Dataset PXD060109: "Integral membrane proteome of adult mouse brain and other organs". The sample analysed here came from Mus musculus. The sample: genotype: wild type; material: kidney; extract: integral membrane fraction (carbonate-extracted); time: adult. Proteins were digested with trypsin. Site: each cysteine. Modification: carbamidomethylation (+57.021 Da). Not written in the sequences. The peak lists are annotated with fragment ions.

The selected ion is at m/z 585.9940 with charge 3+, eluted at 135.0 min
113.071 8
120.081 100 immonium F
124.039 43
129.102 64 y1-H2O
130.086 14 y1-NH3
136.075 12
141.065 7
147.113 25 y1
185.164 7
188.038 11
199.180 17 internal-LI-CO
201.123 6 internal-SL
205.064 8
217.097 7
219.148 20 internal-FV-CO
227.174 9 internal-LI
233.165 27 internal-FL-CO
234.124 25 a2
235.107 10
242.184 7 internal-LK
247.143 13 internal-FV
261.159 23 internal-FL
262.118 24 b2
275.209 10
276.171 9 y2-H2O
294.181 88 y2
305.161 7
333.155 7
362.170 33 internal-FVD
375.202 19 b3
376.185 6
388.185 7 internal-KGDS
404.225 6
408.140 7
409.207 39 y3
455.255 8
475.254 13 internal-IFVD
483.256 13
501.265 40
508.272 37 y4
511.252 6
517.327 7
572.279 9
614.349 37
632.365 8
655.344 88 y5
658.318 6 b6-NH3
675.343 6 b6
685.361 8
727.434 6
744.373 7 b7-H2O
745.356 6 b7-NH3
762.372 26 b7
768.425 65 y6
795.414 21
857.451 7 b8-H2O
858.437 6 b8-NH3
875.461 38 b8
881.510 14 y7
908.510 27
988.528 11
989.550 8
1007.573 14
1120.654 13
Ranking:
#1 NFLKGDSLIIFVDFK (very high)
Calculated mass: 1754.9607 Da
Mass error: -0.3 ppm
Bond coverage: 11 of 14
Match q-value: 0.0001
From protein: Meprin A subunit alpha (Mep1a, P28825)
Organism: Mus musculus
Residues the ladder does not order: N1-F2, K4-D6